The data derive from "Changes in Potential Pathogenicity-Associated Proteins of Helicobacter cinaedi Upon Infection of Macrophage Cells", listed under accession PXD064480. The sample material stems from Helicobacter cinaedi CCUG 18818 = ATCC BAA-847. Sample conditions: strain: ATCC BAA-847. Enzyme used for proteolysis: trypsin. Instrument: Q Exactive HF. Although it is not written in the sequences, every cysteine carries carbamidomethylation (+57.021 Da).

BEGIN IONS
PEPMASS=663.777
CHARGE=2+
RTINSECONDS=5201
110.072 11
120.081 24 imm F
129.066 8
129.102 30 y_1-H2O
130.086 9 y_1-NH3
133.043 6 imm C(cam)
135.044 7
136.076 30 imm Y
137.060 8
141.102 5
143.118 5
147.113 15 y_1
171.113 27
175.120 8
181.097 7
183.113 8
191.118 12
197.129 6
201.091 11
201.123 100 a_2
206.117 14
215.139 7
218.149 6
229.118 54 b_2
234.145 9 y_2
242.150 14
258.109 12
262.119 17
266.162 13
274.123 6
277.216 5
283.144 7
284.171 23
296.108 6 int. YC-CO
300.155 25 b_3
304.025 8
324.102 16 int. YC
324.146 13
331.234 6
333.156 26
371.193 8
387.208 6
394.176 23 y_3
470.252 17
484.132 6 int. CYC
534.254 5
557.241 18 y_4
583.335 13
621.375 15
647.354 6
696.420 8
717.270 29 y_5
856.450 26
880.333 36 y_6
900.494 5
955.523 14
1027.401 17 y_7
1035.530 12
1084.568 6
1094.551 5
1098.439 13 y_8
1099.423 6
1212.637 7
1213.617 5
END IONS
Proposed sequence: DLAFYCYCSK [near certain]
Chemical formula: C59H83N13O18S2
Protein match: Glutamate--tRNA ligase (gltX, A0AAI8QG78)
Species: Helicobacter cinaedi
Precursor neutral mass: 1325.539 Da
Residues the ladder does not order: D1-L2
Likely co-fragmented peptide: LGAEVCILWHK (2+, m/z 663.36): b_2 = 171.113, b_3 = 242.150, y_2 = 284.171, b_4 = 371.193, y_3 = 470.252, y_4 = 583.335, y_5 = 696.420, y_6 = 856.450, y_7 = 955.523, y_8 = 1084.568